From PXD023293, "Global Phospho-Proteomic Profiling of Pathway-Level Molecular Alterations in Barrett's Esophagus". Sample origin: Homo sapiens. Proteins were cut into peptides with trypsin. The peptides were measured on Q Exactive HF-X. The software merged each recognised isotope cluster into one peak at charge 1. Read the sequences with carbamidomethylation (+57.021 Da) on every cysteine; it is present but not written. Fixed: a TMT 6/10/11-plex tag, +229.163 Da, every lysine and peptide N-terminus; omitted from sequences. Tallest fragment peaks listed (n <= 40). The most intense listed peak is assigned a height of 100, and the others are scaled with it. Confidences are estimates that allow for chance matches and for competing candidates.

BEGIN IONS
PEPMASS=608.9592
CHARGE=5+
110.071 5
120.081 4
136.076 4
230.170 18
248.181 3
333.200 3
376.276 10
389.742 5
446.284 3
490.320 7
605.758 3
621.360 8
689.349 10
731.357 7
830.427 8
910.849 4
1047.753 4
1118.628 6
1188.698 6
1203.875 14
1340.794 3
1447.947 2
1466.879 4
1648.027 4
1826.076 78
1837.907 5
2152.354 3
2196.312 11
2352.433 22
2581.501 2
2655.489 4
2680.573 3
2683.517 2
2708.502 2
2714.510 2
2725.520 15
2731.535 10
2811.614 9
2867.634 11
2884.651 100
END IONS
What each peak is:
376.276,y1 +K
1203.875,y4 +KKL
1447.947,y6 +ED
1648.027,y8 +AE
2152.354,y10 +KF
2352.433,y12 +AE
2581.501,y14 +ND
2680.573,y15 +V
1340.794,y15²⁺
689.349,b4
1837.907,b12
120.081,immonium F
230.170,intact tag
Candidates:
1) MVNDAEKFAEEDKKLK (very high)
Modifications: only the fixed ones
Calculated mass: 3039.7653 Da
Intensity explained: 24%
Cleavages seen: 8 of 15
Organism: Homo sapiens
Measured neutral mass: 3039.760 Da
Residues the ladder does not order: N3-D4, A5-E6, K7-F8, A9-E10, E11-D12, K13-L15